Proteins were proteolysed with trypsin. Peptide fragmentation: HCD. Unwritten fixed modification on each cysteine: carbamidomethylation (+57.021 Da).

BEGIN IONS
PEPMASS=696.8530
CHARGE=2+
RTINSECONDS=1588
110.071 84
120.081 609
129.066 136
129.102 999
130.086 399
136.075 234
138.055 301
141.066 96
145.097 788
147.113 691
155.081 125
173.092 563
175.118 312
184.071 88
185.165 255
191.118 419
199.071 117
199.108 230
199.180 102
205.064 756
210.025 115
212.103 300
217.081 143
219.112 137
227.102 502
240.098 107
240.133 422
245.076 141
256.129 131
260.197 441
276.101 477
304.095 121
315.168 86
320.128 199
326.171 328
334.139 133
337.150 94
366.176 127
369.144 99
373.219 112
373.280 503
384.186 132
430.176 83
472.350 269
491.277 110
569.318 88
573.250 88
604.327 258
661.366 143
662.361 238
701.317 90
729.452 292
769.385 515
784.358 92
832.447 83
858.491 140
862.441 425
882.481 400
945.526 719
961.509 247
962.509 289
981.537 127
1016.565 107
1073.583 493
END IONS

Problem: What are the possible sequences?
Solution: TAM[+15.9949]GASEEQVLLK (0.99)

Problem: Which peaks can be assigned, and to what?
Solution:
y1-H2O: 129.102
y1-NH3: 130.086
a2: 145.097
y1: 147.113
b2-H2O: 155.081
b2: 173.092
b3-CH4SO: 256.129
y2: 260.197
AM[+15.9949]G internal: 276.101
b3: 320.128
y3: 373.280
b5-CH4SO: 384.186
b5-H2O: 430.176
y4: 472.350
y6: 729.452
y7: 858.491
y8: 945.526
y9: 1016.565
y10: 1073.583

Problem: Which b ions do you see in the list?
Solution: b2 and b3.

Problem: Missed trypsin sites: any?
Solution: No missed cleavages.

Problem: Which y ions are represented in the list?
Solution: y1, y2, y3, y4, y6, y7, y8, y9 and y10.